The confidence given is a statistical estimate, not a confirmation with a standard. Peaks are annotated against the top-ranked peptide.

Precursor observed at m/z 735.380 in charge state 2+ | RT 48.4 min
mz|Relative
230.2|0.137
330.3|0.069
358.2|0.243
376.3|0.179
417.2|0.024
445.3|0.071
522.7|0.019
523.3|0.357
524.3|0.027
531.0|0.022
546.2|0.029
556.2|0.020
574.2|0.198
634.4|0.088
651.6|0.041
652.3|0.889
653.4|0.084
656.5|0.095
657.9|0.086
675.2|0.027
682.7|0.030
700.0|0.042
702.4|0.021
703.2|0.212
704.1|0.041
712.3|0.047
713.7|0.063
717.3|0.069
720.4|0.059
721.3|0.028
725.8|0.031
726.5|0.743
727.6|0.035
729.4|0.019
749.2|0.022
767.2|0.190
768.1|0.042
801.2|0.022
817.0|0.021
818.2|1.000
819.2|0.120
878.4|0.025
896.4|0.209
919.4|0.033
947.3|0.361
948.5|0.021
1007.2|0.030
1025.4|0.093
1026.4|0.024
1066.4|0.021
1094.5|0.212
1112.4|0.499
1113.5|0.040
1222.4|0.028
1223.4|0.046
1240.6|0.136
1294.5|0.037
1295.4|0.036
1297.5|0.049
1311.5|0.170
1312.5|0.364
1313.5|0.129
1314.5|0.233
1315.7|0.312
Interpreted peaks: y1 376.3; y2 523.3; y3 652.3; y4 767.2; y5 896.4; y6 1025.4; y7 1112.4; b3 574.2; b4 703.2; b5 818.2; b6 947.3; y5-H2O 878.4; b3-H2O 556.2; b5-NH3 801.2; a1 330.3; a2 417.2; a3 546.2; a4 675.2; a6 919.4; a7 1066.4; b1 or y1-H2O 358.2; b7 or y7-H2O 1094.5; parent-H2O^2 726.5; y2+i 524.3; y3+i 653.4; b4+i 704.1; y4+i 768.1; b5+i 819.2; y6+i 1026.4; y7+i 1113.5
Matches:
* [+229.1629]-QSEEDEFK[+229.1629] (99%)
Modifications: a TMT 6/10/11-plex tag on the N-terminus and a TMT 6/10/11-plex tag on K8
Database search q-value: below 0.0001
Source protein: PALM2-AKAP2 fusion protein (Pakap, O54931)
Residues: 69-76
Taxon: Mus musculus

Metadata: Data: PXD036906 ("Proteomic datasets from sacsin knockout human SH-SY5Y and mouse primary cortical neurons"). Biological source: Mus musculus. Proteolytic enzyme: trypsin. Which fragmentation method? CID. Low-resolution MS/MS; allow 0.5 m/z on fragment masses.